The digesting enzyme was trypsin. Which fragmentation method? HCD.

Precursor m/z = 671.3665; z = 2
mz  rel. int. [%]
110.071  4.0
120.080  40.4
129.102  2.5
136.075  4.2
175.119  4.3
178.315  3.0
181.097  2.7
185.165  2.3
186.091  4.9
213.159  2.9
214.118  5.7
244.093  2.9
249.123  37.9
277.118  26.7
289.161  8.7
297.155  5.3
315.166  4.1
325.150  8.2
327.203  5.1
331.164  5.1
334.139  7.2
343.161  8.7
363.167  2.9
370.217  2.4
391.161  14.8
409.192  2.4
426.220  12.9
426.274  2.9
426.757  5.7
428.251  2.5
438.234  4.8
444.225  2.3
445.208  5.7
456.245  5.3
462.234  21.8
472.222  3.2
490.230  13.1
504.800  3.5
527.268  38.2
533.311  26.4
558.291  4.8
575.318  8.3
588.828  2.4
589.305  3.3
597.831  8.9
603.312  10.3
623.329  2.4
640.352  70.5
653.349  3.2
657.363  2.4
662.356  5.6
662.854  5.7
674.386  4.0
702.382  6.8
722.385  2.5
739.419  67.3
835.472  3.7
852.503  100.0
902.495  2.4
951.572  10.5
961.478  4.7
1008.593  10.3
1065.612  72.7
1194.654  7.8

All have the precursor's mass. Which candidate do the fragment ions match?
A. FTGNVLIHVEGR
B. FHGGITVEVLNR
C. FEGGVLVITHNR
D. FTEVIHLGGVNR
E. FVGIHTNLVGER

It is C, FEGGVLVITHNR. The number of matched b and y ions is 4 for A, 4 for B, 22 for C, 5 for D and 3 for E.

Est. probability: 99%
Assignments:
110.071 → imm(H)
120.080 → imm(F)
175.119 → y1+
185.165 → internal VL-CO
213.159 → internal VL
214.118 → internal GGV
244.093 → internal EGG
249.123 → a2+
277.118 → b2+
289.161 → y2+
327.203 → internal GGVL
334.139 → b3+
343.161 → internal EGGV
363.167 → a4+
370.217 → y6++
391.161 → b4+
409.192 → y3-NH3+
426.220 → y3+
426.757 → y7++
462.234 → a5+
472.222 → b5-H2O+
490.230 → b5+
504.800 → y9++
527.268 → y4+
533.311 → y10++
575.318 → a6+
588.828 → y11-H2O++
597.831 → y11++
603.312 → b6+
623.329 → y5-NH3+
640.352 → y5+
662.356 → parent-H2O++
662.854 → parent-NH3++
674.386 → a7+
702.382 → b7+
739.419 → y6+
835.472 → y7-NH3+
852.503 → y7+
951.572 → y8+
1008.593 → y9+
1065.612 → y10+
1194.654 → y11+